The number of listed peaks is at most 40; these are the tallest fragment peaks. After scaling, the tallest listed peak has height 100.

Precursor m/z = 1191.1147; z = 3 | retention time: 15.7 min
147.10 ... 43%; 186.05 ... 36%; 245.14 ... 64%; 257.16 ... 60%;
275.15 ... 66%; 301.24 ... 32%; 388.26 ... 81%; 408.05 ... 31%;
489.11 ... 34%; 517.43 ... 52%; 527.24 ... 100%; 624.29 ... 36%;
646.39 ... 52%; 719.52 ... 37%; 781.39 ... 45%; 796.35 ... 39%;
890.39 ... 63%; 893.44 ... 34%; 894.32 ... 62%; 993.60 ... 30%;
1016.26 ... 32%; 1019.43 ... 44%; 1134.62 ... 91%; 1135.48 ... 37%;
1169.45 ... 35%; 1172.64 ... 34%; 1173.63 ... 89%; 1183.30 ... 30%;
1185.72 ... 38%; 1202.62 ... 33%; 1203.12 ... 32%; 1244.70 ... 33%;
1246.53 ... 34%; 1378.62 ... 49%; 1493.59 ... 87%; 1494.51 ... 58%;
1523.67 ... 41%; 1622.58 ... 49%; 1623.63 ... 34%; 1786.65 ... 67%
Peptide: DGKPEPGDEDEEDEDEYEDDEDEDEEEIQK, probability 0.99
Modified residues: none | Formula: C142H203N33O75 | Calculated monoisotopic mass: 3570.3085 Da | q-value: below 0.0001 | From protein: Signal recognition particle receptor FtsY (ftsY, A9A593) | Location: 466-495
Matched peaks: 147.10 [y1]; 257.16 [y2-H2O]; 275.15 [y2]; 301.24 [b3]; 388.26 [y3]; 517.43 [y4]; 527.24 [b5]; 624.29 [b6]; 646.39 [y5]; 796.35 [b8]; 890.39 [y7]; 894.32 [b16^2+]; 1019.43 [y8]; 1134.62 [y9]; 1135.48 [y9 iso1]; 1169.45 [b11]; 1246.53 [y10-NH3]; 1378.62 [y11]; 1493.59 [y12]; 1494.51 [y12 iso1]; 1622.58 [y13]; 1623.63 [y13 iso1]; 1786.65 [b16]

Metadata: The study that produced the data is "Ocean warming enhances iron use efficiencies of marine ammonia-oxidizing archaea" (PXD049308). The analysed material came from Nitrosopumilus maritimus SCM1. The enzyme used for digestion was trypsin. The peptides were measured on Orbitrap Fusion. Fragment tolerance: 0.5 m/z.